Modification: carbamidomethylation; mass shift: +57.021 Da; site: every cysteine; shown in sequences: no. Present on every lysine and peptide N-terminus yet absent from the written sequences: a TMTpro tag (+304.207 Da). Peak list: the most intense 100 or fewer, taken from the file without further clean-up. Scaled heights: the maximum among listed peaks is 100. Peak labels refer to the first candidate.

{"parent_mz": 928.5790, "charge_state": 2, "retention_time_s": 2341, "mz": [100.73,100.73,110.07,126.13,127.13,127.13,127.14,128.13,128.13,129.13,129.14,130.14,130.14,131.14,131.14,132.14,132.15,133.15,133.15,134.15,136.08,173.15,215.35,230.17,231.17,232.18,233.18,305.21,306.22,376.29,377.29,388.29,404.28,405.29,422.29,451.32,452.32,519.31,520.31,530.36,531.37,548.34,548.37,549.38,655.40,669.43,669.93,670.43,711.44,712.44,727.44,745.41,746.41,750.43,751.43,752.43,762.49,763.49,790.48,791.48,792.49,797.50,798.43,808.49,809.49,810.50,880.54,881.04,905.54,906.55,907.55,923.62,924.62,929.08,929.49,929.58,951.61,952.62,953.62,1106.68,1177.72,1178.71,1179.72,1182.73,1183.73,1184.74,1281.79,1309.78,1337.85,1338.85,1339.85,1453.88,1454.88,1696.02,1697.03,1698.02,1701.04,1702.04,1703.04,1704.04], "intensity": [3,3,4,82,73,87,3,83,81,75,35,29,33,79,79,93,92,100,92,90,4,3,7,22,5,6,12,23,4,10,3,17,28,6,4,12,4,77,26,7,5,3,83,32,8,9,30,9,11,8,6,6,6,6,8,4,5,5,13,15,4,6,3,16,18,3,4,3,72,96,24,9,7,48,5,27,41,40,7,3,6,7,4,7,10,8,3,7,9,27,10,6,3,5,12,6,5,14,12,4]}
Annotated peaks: 451.32: y1, 548.37: y2, 711.44: y3, 808.49: y4, 905.54: y5, 1337.85: y6, 669.43: y6²⁺, 404.28: b1, 519.31: b2, 951.61: b3, 530.36: y2-H2O, 790.48: y4-H2O, 376.29: a1, 923.62: a3, 548.34: int N[Deamidated]K, 136.08: imm. Y, 305.21: whole tag, 126.13: tag reporter, 127.13: tag reporter, 127.13: tag reporter, 127.14: tag reporter, 128.13: tag reporter, 128.13: tag reporter, 129.13: tag reporter, 129.14: tag reporter, 130.14: tag reporter, 130.14: tag reporter, 131.14: tag reporter, 131.14: tag reporter, 132.14: tag reporter, 132.15: tag reporter, 133.15: tag reporter, 133.15: tag reporter, 134.15: tag reporter, 306.22: whole tag iso1, 377.29: a1 iso1, 405.29: b1 iso1, 452.32: y1 iso1, 520.31: b2 iso1, 531.37: y2-H2O iso1, 549.38: y2 iso1, 712.44: y3 iso1, 924.62: a3 iso1, 952.62: b3 iso1, 953.62: b3 iso2
Putative peptide: VN[Deamidated]KPPYPK
P(correct): 0.99
Modifications: deamidation on N2
Calculated mass: 1855.1389 Da
Matched intensity: 75%
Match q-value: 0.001
Measured neutral mass: 1855.143 Da
Residues whose order the peaks leave open: none

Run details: Derived from Homo sapiens. Sample details: material: cells; health: childhood B cell precursor acute lymphoblastic leukemia; extract: soluble protein after heat treatment; fraction: 55. Digested with trypsin. The mass spectrometer used was Q Exactive HF, with HCD as the fragmentation method.